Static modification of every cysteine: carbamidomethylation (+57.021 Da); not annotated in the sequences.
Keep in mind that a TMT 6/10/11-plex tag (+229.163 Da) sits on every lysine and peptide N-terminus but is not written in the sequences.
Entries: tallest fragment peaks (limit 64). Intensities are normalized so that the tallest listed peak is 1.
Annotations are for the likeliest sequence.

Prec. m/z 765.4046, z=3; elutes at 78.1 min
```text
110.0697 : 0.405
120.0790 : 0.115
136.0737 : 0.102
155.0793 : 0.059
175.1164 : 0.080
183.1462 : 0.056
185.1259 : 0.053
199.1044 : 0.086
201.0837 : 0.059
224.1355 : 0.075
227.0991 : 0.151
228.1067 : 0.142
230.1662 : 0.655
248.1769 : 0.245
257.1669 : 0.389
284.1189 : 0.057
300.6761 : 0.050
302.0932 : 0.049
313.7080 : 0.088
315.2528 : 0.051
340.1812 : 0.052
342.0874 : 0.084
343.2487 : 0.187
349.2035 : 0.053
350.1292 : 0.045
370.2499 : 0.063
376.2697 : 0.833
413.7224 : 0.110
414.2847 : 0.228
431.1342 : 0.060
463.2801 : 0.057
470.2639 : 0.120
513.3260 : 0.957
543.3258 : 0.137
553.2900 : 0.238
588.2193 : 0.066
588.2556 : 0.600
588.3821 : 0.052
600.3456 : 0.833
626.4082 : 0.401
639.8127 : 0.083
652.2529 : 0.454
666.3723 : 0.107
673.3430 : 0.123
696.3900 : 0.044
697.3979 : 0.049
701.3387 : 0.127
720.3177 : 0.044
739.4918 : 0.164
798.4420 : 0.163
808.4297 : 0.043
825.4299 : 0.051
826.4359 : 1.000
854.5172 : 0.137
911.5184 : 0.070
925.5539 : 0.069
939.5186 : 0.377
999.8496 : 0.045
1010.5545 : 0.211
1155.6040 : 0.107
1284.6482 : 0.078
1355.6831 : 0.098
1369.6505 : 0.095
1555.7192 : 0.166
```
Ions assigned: [(376.2697, "y1"), (513.3260, "y2"), (257.1669, "y2^2"), (626.4082, "y3"), (313.7080, "y3^2"), (739.4918, "y4"), (370.2499, "y4^2"), (854.5172, "y5"), (925.5539, "y6"), (463.2801, "y6^2"), (1155.6040, "y8"), (1284.6482, "y9"), (1355.6831, "y10"), (343.2487, "b1"), (414.2847, "b2"), (543.3258, "b3"), (600.3456, "b4"), (697.3979, "b5"), (826.4359, "b6"), (939.5186, "b7"), (1010.5545, "b8"), (1369.6505, "b11"), (1555.7192, "b13"), (808.4297, "b6-H2O"), (315.2528, "a1"), (798.4420, "a6"), (155.0793, "GP internal"), (185.1259, "LA internal"), (199.1044, "PE-CO internal"), (201.0837, "AQ(deam) internal"), (227.0991, "PE internal"), (284.1189, "Q(deam)GP internal"), (302.0932, "DDA internal"), (340.1812, "PEL internal"), (431.1342, "AEDD internal"), (110.0697, "immonium H"), (230.1662, "intact tag")]
Rank 1: LAQ(deam)GPELAEDDADLLHK
P(correct): 99%
Mods: deamidation on Q3
Chemical formula: C95[13C]8H166N22[15N]2O34
Theoretical neutral mass: 2293.2207 Da
Mass error: -12.5 ppm
Intensity explained: 72%
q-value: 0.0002
Neutral mass: 2293.192 Da

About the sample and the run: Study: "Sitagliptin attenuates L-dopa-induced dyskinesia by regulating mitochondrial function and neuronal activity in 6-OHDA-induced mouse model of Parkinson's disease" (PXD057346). The sample analysed here came from Mus musculus. The study tests whether sitagliptin, an antidiabetic drug, reduces L-dopa-induced dyskinesia in a mouse model of Parkinson's disease made by unilateral 6-OHDA lesion. Lesioned mice received L-dopa with vehicle or with sitagliptin for 11 days, and striatal proteomes were compared by TMT 11-plex labelling with high-pH fractionation. Sample conditions: run type: fraction series; material: striatum; mixed conditions: vehicle + L-dopa and sitagliptin + L-dopa; fraction: fraction 03. Proteins were subjected to digestion with trypsin. Instrument: Orbitrap Exploris 240; fragmentation: HCD.